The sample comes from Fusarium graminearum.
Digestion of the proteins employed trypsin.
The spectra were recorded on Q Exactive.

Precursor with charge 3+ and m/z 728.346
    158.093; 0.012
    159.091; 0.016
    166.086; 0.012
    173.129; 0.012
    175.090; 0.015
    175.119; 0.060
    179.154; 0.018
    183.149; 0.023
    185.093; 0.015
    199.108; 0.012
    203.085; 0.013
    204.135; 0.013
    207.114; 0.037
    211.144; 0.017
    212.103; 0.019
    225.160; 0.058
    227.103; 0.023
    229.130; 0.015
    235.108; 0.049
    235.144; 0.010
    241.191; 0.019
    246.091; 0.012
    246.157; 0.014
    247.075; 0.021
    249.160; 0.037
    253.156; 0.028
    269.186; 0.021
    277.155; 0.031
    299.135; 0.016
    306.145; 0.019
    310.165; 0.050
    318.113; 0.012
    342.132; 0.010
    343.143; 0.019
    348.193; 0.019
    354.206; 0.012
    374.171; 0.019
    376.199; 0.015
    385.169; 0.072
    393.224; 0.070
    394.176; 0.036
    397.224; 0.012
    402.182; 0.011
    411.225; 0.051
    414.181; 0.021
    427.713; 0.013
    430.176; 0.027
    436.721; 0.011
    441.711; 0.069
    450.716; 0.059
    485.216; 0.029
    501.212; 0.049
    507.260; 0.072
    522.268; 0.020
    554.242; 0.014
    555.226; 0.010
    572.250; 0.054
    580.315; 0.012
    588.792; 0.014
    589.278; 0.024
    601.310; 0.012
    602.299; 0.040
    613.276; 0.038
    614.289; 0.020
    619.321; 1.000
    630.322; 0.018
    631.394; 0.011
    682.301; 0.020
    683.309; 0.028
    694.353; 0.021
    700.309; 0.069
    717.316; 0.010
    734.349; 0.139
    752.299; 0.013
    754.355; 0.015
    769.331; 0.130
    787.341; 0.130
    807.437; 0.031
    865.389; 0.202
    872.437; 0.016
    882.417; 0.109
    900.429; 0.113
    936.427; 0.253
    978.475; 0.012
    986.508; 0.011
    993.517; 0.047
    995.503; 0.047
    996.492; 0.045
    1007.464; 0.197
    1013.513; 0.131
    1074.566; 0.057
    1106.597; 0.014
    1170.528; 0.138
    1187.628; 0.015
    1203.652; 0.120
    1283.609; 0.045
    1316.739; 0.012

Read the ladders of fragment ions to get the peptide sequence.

Precursor (3+) at m/z 728.346: neutral mass 2182.016 Da.

y series | from C-terminus | start H2O + H+ (19.018):
y1 175.119: +156.101 = R
y2 246.157: +71.038 = A
y3 393.224: +147.067 = F
y4 522.268: +129.044 = E
y5 619.321: +97.053 = P
y6 734.349: +115.028 = D
y7 865.389: +131.040 = M
y8 936.427: +71.038 = A
y9 1007.464: +71.037 = A
y10 1170.528: +163.064 = Y
y11 1283.609: +113.081 = L/I
Going from the last y ion to the whole peptide (MH+): 899.41 = an unassigned stretch

Start at 1.007 (a proton) and follow the b series from the N-terminus:
b2 185.093: +184.086 = tentatively P + S, order unknown
b3 299.135: +114.042 = N
b4 430.176: +131.041 = M
b5 501.212: +71.036 = A
b6 572.250: +71.038 = A
b7 700.309: +128.059 = Q
b8 787.341: +87.032 = S
b9 900.429: +113.088 = L/I
b10 1013.513: +113.084 = L/I

What the steps support is [184.086 Da]NMAAQSLLYAAMDPEFAR; they leave the rest open. Each L may be isoleucine.

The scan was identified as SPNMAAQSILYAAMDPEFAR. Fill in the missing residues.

184.086: SP, 184.085 by calculation
Its calculated mass is 2182.019 Da, and the precursor gives 2182.016.

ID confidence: 0.99
Explained peaks: 175.119 y1+ | 246.157 y2+ | 393.224 y3+ | 522.268 y4+ | 619.321 y5+ | 310.165 y5++ | 734.349 y6+ | 865.389 y7+ | 936.427 y8+ | 1007.464 y9+ | 1170.528 y10+ | 1283.609 y11+ | 185.093 b2+ | 299.135 b3+ | 430.176 b4+ | 501.212 b5+ | 572.250 b6+ | 700.309 b7+ | 787.341 b8+ | 900.429 b9+ | 1013.513 b10+ | 158.093 y1-NH3+ | 229.130 y2-NH3+ | 376.199 y3-NH3+ | 601.310 y5-H2O+ | 602.299 y5-NH3+ | 717.316 y6-NH3+ | 554.242 b6-H2O+ | 555.226 b6-NH3+ | 682.301 b7-H2O+ | 769.331 b8-H2O+ | 882.417 b9-H2O+ | 995.503 b10-H2O+ | 996.492 b10-NH3+ | 402.182 a4+ | 872.437 a9+ | 175.090 int. MA-CO | 199.108 int. PE-CO | 203.085 int. MA | 207.114 int. YA-CO | 212.103 int. PN | 227.103 int. PE | 235.108 int. YA | 246.091 int. NM | 247.075 int. MD | 249.160 int. LY-CO | 277.155 int. LY | 306.145 int. YAA | 318.113 int. AMD | 342.132 int. DPE | 343.143 int. PNM | 348.193 int. LYA | 374.171 int. PEF | 414.181 int. PNMA | 485.216 int. PNMAA | 613.276 int. PNMAAQ